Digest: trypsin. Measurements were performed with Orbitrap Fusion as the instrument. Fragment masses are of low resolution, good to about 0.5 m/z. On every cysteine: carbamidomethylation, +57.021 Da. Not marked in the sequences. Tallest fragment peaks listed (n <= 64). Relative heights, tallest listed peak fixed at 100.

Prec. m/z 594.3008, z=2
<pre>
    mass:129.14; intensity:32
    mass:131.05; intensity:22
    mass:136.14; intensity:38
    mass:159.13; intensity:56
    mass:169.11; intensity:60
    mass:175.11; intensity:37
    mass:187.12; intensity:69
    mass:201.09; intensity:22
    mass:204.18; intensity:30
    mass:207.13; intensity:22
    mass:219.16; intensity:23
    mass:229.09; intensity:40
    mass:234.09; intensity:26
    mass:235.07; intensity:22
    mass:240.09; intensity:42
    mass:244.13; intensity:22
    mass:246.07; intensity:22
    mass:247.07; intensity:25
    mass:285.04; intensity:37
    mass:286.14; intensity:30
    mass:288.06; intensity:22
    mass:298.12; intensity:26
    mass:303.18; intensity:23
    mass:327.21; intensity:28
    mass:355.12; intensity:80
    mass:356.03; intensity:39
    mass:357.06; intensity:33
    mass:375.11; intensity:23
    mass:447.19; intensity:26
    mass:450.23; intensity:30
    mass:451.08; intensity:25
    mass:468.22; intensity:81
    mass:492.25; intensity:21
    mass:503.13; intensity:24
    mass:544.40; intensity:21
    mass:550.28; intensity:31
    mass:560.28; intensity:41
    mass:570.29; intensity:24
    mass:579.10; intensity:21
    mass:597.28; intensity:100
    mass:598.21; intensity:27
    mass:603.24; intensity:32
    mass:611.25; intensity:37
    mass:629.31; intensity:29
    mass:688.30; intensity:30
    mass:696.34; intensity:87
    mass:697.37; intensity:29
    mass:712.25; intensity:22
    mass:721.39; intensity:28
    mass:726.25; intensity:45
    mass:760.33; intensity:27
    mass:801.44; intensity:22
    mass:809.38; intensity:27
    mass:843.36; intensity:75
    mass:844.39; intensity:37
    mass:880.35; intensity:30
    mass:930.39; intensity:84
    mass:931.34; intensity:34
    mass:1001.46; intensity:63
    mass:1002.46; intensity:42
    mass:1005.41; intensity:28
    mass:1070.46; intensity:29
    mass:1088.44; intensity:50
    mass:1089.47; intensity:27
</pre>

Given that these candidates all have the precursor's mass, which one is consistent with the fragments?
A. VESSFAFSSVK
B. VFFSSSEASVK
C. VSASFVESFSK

VSASFVESFSK, candidate C.

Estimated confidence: firm, 99%
Annotation: [(597.28, "y5"), (696.34, "y6"), (930.39, "y8"), (468.22, "y4"), (843.36, "y7"), (187.12, "b2"), (1001.46, "y9"), (169.11, "b2-18"), (159.13, "a2"), (1088.44, "y10"), (1002.46, "y9+i"), (240.09, "b3-18"), (844.39, "y7+i"), (931.34, "y8+i"), (129.14, "y1-18"), (697.37, "y6+i"), (1070.46, "y10-18"), (327.21, "b4-18"), (598.21, "y5+i"), (1089.47, "y10+i"), (234.09, "y2"), (492.25, "b5")]